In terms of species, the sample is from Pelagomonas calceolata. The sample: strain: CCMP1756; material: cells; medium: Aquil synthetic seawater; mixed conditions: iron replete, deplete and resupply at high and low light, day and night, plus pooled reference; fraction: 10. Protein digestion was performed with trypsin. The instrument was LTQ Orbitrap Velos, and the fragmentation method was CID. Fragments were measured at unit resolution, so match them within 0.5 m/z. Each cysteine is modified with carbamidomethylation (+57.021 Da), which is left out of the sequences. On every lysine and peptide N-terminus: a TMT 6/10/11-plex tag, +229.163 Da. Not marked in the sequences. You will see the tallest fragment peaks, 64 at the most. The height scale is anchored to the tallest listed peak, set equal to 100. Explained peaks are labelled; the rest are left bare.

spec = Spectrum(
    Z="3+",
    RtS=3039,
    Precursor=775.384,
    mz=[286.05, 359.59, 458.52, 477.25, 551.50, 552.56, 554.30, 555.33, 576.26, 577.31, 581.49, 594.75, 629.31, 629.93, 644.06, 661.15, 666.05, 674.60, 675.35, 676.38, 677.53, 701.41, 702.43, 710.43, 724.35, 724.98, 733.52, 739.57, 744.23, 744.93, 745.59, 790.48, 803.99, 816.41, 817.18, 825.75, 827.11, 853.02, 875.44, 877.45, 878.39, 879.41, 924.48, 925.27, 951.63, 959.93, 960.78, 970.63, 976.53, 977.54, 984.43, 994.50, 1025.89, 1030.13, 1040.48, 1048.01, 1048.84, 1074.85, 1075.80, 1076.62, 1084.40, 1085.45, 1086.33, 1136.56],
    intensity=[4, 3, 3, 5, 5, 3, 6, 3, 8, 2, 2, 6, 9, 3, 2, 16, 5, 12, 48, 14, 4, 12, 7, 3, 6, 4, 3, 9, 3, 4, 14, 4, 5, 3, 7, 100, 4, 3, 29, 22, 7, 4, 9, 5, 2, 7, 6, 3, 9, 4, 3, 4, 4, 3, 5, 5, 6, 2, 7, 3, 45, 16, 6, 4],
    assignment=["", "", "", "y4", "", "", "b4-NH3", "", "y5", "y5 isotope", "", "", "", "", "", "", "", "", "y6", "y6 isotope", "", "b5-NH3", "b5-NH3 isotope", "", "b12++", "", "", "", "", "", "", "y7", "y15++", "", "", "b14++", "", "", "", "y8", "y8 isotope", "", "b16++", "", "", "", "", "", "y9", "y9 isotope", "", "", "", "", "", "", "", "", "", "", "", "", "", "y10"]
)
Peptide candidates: {"GAGRFPTANSCVSDVVACAR": "99%"}
Modified residues: only the fixed ones | Matched intensity: 48% | Species: Pelagomonas calceolata | Precursor neutral mass: 2323.130 Da | Order taken from the database: G1-F5, P6-S10, A17-R20